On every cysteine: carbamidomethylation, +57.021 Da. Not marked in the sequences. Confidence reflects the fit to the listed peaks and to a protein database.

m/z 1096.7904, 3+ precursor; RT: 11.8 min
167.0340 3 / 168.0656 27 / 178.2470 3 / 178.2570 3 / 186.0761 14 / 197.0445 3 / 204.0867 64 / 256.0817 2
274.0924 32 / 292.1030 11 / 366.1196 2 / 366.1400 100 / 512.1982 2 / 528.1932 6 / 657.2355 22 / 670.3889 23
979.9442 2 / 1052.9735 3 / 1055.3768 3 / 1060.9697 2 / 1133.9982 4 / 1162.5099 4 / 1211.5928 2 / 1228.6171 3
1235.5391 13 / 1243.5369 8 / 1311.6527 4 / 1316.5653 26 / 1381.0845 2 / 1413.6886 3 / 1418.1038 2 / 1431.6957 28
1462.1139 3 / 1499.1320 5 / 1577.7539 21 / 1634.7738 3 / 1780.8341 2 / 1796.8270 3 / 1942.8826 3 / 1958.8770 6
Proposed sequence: none found

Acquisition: Taxonomy: Homo sapiens. Digestion was done with trypsin. Spectra from Orbitrap Fusion Lumos, fragmentation method HCD.